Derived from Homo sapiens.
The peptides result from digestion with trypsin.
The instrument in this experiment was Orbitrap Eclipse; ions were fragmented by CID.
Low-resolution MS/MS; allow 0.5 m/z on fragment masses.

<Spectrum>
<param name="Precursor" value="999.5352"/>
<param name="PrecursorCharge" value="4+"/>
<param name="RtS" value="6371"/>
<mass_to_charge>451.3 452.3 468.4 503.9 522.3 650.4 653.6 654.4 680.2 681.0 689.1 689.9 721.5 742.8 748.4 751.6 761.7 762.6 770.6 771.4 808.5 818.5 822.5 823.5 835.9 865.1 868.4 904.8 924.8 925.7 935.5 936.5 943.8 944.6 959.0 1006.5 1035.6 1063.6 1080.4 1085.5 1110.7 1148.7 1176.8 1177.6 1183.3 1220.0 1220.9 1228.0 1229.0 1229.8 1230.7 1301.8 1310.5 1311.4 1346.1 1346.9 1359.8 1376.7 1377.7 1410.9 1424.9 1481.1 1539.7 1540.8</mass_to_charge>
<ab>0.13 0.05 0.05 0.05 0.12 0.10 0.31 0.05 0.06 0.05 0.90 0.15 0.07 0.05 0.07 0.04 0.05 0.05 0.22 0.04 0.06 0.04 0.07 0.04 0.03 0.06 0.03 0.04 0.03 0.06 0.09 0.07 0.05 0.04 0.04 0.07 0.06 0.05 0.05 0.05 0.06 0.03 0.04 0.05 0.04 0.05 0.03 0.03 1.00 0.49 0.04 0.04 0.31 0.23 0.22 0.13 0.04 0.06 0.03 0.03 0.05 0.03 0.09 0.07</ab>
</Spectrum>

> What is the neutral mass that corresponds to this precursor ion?
It is 3994.112 Da, since (m/z − 1.00728) × 4 gives that value.

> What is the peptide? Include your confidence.
(+304.21)-YGPEALAGNQAYPSLLEAQEDVLLLDAQAQAK(+304.21) (0.99)

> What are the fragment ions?
y1 (451.3) | y2 (522.3) | y3 (650.4) | y4 (721.5) | y7 (1035.6) | y8 (1148.7) | y15++ (959.0) | y20++ (1229.0) | y21++ (1310.5) | y22++ (1346.1) | b5 (822.5) | b6 (935.5) | b7 (1006.5) | b8 (1063.6) | b9 (1177.6) | b10++ (653.6) | b11 (1376.7) | b11++ (689.1) | b12 (1539.7) | b12++ (770.6) | y1 iso1 (452.3) | b5 iso1 (823.5) | b6 iso1 (936.5) | b11 iso1 (1377.7) | b12 iso1 (1540.8)

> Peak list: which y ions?
y1, y2, y3, y4, y7, y8, y15, y20, y21 and y22.

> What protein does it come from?
Cullin-7 (CUL7, Q14999), residues 568 to 599.